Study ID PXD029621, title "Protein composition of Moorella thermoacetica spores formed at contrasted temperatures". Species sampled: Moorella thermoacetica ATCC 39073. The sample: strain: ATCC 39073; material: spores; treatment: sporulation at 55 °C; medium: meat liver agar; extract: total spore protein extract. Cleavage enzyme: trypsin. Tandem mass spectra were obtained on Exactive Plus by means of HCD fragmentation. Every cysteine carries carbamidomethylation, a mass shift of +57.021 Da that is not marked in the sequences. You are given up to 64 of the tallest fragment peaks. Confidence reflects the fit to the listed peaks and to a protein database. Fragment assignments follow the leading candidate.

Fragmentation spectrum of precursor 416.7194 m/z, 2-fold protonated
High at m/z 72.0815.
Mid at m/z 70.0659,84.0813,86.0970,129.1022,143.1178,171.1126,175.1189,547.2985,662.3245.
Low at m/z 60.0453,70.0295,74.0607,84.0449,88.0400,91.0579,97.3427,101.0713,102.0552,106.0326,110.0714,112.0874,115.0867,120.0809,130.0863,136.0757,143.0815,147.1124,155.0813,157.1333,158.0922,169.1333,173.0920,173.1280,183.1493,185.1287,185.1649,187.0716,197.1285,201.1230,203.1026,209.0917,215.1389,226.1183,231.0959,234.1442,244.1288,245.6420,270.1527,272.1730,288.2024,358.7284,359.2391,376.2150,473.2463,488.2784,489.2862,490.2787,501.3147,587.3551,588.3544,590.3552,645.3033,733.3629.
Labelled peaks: 175.1189 -> y1 +R, 490.2787 -> y4 +PAF, 245.6420 -> y4++, 547.2985 -> y5 +G, 662.3245 -> y6 +D, 733.3629 -> y7 +A, 171.1126 -> b2 +VA, 158.0922 -> y1-NH3, 473.2463 -> y4-NH3, 645.3033 -> y6-NH3, 143.1178 -> a2, 155.0813 -> internal GP, 187.0716 -> internal AD, 226.1183 -> internal GPA, 70.0659 -> imm P, 72.0815 -> imm V, 88.0400 -> imm D, 112.0874 -> imm R-NH3, 120.0809 -> imm F
Best candidate: VADGPAFR
Est. probability: 0.99
Could also be: none
Mods: none
Chemical formula: C37H57N11O11
Precursor mass error: +0.4 ppm
Bond coverage: 5 of 7
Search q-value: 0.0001
Observed mass: 831.424 Da